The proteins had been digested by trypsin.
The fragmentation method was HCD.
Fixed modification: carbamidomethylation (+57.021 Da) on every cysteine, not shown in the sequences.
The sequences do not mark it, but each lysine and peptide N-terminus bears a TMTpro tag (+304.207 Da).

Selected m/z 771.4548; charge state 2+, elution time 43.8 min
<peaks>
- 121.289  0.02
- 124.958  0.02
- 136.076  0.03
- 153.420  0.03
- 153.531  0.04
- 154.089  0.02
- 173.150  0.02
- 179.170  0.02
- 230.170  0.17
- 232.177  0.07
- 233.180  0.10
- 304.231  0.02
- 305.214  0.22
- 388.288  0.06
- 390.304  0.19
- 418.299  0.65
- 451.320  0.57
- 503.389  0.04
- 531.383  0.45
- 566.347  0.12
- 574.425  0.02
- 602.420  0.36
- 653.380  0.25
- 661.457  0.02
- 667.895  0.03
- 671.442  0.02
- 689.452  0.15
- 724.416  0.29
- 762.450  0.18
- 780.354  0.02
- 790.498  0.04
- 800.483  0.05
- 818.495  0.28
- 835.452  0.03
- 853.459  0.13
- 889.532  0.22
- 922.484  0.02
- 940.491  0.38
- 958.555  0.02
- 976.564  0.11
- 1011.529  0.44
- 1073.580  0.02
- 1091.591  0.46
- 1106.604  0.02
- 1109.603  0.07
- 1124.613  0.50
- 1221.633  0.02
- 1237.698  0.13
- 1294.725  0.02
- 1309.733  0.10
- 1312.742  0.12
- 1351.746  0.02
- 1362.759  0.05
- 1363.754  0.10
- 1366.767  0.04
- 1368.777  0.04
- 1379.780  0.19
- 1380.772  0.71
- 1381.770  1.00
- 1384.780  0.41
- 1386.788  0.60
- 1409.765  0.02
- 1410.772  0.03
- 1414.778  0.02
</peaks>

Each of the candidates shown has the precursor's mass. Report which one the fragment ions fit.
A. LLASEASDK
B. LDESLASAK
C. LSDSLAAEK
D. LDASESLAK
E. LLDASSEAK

Final answer: A, LLASEASDK. Matched b and y fragment ions: 16 for A, 4 for B, 4 for C, 4 for D and 6 for E.

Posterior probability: 0.99
Fragment matches:
* 305.214 = whole tag
* 390.304 = a1
* 418.299 = b1
* 451.320 = y1
* 503.389 = a2
* 531.383 = b2
* 566.347 = y2
* 574.425 = a3
* 602.420 = b3
* 653.380 = y3
* 661.457 = a4
* 671.442 = b4-H2O
* 689.452 = b4
* 724.416 = y4
* 762.450 = precursor-H2O++
* 790.498 = a5
* 800.483 = b5-H2O
* 818.495 = b5
* 835.452 = y5-H2O
* 853.459 = y5
* 889.532 = b6
* 922.484 = y6-H2O
* 940.491 = y6
* 958.555 = b7-H2O
* 976.564 = b7
* 1011.529 = y7
* 1073.580 = b8-H2O
* 1091.591 = b8
* 1106.604 = y8-H2O
* 1124.613 = y8